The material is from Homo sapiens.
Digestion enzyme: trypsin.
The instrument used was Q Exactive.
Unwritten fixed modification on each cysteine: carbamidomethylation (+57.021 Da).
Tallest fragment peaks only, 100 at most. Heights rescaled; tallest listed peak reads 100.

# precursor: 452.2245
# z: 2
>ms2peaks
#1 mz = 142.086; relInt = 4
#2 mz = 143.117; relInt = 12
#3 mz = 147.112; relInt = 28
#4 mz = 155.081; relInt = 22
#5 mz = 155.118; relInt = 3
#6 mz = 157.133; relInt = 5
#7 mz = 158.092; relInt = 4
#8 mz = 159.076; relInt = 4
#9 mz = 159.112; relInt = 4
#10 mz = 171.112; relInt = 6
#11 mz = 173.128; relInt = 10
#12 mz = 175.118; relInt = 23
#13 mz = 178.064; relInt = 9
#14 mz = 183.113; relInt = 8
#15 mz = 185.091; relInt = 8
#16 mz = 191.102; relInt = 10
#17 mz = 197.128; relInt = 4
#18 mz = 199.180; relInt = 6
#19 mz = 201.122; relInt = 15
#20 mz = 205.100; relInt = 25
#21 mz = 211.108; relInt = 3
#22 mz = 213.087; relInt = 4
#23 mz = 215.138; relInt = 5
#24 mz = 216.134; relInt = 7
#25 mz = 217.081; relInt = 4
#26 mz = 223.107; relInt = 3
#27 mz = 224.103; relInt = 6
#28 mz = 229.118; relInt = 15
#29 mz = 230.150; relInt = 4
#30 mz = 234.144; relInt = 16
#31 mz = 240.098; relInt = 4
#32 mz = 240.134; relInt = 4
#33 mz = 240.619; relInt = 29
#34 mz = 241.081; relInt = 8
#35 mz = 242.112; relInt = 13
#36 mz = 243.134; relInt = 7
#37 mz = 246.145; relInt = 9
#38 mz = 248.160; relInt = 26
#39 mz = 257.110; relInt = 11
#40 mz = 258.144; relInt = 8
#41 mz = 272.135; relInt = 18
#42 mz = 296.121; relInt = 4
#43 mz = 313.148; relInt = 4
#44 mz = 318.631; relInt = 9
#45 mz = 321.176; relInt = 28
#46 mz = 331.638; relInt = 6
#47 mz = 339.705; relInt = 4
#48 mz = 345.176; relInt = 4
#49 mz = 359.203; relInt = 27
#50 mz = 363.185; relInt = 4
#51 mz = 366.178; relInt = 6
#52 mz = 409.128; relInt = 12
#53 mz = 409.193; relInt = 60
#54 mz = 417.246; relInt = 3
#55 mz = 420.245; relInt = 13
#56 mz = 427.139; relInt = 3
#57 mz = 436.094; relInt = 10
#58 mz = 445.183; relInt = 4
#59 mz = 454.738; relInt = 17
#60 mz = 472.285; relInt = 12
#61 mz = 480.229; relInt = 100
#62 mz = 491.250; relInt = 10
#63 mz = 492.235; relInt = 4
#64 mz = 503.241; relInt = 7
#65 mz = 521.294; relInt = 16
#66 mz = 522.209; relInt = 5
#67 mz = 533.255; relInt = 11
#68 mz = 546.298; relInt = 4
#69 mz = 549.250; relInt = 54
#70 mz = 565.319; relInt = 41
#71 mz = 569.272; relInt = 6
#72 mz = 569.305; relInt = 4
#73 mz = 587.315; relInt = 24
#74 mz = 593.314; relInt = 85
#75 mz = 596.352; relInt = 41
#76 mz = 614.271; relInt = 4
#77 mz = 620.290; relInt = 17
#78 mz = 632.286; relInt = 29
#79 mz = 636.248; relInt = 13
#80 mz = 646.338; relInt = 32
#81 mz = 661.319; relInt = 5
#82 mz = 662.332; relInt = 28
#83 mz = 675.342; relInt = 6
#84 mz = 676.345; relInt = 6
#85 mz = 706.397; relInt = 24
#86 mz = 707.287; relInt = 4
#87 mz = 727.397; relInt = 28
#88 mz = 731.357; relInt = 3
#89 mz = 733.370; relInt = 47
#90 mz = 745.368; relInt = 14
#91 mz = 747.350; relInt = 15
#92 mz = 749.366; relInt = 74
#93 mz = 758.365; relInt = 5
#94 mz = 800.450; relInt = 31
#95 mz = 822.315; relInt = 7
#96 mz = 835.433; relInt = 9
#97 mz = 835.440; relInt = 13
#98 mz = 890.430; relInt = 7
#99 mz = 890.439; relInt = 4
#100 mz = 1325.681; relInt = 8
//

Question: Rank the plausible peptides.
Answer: GPSLGEDTK [secure]

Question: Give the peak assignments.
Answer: y7 (749.366), y5 (549.250), y1 (147.112), y6 (662.332), y2 (248.160), b2 (155.081), b3 (242.112), b3-H2O (224.103), y7-H2O²⁺ (366.178), y3-H2O (345.176), y2-H2O (230.150), y3 (363.185), y7-H2O (731.357)

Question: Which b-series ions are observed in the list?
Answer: b2 and b3.

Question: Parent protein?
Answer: Microtubule-associated protein tau (MAPT, P10636), residues 339 to 347.

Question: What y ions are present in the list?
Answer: y1, y2, y3, y5, y6 and y7.

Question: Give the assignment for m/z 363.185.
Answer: You are looking at y3 at m/z 363.185, which corresponds to the last 3 residues (DTK), charge 1+.